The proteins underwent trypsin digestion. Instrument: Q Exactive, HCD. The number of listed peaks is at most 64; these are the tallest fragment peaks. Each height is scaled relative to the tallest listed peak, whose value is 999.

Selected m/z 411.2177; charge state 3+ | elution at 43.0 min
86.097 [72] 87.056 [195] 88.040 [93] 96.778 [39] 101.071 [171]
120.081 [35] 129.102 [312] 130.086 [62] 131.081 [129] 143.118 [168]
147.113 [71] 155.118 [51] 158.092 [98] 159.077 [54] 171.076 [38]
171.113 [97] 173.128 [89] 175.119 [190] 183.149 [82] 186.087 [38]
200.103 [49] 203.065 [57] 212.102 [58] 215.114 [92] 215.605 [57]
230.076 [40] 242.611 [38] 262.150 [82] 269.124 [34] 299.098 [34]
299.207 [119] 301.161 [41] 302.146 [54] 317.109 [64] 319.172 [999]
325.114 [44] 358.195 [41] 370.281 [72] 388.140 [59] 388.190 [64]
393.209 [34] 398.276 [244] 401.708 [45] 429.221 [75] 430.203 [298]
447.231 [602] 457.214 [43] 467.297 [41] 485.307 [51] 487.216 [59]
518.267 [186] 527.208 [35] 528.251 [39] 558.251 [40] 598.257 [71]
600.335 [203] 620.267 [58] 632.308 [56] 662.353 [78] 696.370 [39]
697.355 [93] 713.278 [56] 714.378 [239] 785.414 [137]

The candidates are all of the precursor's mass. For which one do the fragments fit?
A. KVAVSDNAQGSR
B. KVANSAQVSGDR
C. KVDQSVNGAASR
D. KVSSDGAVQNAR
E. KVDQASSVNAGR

Answer: A

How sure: high
Peak identities: 319.172 -> y3, 447.231 -> y4, 430.203 -> y4-17, 398.276 -> b4, 714.378 -> b7, 600.335 -> b6, 87.056 -> imm N, 175.119 -> y1, 518.267 -> y5, 101.071 -> imm Q, 143.118 -> int(VA-28), 785.414 -> b8, 299.207 -> b3, 158.092 -> y1-17, 171.113 -> int(VA), 88.040 -> imm D, 697.355 -> b7-17, 215.114 -> y4-18^2, 262.150 -> y2, 429.221 -> y4-18, 370.281 -> a4, 317.109 -> int(SDN), 203.065 -> int(SD), 215.605 -> y4-17^2, 632.308 -> y6, 302.146 -> y3-17, 485.307 -> b5, 200.103 -> int(AQ), 467.297 -> b5-18, 301.161 -> y3-18, 230.076 -> int(DN), 696.370 -> b7-18, 186.087 -> int(NA), 299.098 -> int(SDN-18), 393.209 -> b8^2